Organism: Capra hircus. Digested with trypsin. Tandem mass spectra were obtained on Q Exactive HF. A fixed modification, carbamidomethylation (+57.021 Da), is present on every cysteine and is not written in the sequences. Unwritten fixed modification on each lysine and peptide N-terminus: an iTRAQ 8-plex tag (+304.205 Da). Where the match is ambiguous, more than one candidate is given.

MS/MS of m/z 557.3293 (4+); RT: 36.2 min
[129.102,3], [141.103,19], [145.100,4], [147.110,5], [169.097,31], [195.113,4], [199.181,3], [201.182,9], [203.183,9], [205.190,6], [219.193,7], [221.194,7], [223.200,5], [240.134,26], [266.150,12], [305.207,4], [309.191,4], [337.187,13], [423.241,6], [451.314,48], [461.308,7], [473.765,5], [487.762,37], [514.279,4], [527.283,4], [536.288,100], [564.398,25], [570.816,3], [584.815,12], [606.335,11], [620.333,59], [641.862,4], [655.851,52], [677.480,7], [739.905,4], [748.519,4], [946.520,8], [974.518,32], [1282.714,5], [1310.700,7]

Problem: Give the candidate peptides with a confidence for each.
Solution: RPGETEPPAAPAALIK
Match confidence: near certain
Alternative assignments: none in contention

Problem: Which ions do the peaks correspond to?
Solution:
ion	m/z
internal PA-CO	141.103
internal PA	169.097
internal PP	195.113
internal PAA	240.134
internal PPA	266.150
internal PPAA	337.187
b5++	423.241
y1+	451.314
b1+	461.308
b6++	487.762
b7-H2O++	527.283
b7++	536.288
y2+	564.398
b8++	584.815
b9++	620.333
b10++	655.851
y3+	677.480
y4+	748.519
a6+	946.520
b6+	974.518
b10+	1310.700

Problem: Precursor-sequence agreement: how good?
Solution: Against the calculated m/z of 557.3321, the error is -5.0 ppm.

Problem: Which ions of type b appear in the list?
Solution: b1, b5, b6, b7, b8, b9 and b10.